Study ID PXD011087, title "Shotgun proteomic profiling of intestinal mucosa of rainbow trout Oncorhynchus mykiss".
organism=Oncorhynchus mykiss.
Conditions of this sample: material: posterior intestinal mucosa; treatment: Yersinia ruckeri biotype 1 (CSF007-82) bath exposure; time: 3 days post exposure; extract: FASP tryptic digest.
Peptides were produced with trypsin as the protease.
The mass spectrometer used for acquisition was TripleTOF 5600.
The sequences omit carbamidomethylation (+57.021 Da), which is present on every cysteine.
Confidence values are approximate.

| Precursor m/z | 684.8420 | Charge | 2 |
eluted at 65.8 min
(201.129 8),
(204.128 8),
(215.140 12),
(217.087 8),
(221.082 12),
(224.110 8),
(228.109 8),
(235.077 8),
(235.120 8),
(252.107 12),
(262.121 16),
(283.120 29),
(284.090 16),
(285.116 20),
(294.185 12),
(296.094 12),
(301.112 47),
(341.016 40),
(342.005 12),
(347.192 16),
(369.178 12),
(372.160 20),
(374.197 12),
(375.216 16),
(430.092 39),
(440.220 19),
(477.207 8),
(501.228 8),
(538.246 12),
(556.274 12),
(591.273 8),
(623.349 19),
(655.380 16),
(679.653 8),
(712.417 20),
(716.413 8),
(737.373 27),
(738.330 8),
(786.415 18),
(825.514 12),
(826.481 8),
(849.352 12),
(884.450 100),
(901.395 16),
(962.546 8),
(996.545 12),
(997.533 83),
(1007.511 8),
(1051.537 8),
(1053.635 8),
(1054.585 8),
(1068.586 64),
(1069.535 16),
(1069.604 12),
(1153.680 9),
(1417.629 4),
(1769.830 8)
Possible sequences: {"DGQALFNYLAEK": "99%"}
Mods: none
Calculated monoisotopic mass: 1367.6721 Da
Explained intensity: 38%
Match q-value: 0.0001
Neutral mass: 1367.669 Da
Order not shown by the fragments: D1-Q3, Y8-L9, A10-K12
Ion assignments: 284.090 (b(3)-NH3), 301.112 (b(3)), 347.192 (y(3)), 623.349 (y(5)), 737.373 (y(6)), 884.450 (y(7)), 997.533 (y(8)), 1051.537 (y(9)-NH3), 1068.586 (y(9))